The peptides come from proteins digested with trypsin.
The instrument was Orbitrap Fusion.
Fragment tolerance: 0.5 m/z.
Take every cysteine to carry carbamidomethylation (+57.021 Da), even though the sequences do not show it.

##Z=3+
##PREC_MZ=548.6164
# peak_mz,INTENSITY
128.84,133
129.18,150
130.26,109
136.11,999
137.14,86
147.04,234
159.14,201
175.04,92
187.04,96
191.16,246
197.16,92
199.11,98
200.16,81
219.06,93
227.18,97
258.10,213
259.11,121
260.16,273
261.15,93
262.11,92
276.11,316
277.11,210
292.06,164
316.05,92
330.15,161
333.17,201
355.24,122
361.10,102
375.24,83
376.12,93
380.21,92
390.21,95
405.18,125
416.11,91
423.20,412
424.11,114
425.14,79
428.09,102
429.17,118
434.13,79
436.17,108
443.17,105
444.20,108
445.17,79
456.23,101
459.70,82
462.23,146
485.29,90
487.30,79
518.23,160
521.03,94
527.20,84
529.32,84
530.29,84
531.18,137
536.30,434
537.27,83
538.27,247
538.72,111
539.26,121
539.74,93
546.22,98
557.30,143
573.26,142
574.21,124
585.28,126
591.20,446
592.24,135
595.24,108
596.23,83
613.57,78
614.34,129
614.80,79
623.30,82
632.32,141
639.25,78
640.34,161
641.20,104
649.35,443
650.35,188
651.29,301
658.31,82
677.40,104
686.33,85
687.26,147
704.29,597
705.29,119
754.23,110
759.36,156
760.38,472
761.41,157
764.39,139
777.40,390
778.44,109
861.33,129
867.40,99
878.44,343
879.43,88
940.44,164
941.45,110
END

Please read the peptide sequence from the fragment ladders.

The precursor is at m/z 548.6164, its charge is 3+, and its neutral mass is 1642.827 Da.

Reading from the C-terminal end, the y series starts at water plus a proton (19.018):
y1 147.04: +128.02 = K/Q
y3 423.20: +276.16 = a gap that could be E + F, or E + M(+15.99), or L/I + Y
y4 536.30: +113.10 = L/I
y5 649.35: +113.05 = L/I
y6 777.40: +128.05 = K/Q
y7 940.44: +163.04 = Y
What is left from the last y ion to MH+: 703.39 = an open gap

In the b series, reading runs from the N-terminus and begins at a proton (1.007):
b ion 333.17: +332.16 = an open gap
b ion 591.20: +258.03 = perhaps E + E
b ion 704.29: +113.09 = L/I
b ion 867.40: +163.11 = Y

Putting the steps together: <332.16><258.03>LY(K/Q)LL<276.16>(K/Q). This is not a full sequence. L stands for leucine or isoleucine, which have the same mass.

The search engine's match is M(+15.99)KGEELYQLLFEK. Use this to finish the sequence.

332.16 Da is M(+15.99)KG, whose residues add up to 332.152.
258.03 Da is EE, whose residues add up to 258.085.
276.16 Da is FE, whose residues add up to 276.111.
The peptide's calculated mass is 1642.828 Da.

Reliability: 0.99
Assigned peaks: y1 +K at 147.04; y3 +FE at 423.20; y4 +L at 536.30; y5 +L at 649.35; y6 +Q at 777.40; y7 +Y at 940.44; b3 +M(+15.99)KG at 333.17; b5 +EE at 591.20; b6 +L at 704.29; b7 +Y at 867.40; y3-H2O at 405.18; y5-NH3 at 632.32; b3-NH3 at 316.05; b4-H2O at 444.20; b2-H2O or y2-H2O at 258.10; y2 or b2 at 276.11; y4-H2O or y8-H2O²⁺ at 518.23; Y immonium at 136.11; y3 M+1 at 424.11; y4 M+1 at 537.27; b5 M+1 at 592.24; y5 M+1 at 650.35; b6 M+1 at 705.29; y6 M+1 at 778.44; y7 M+1 at 941.45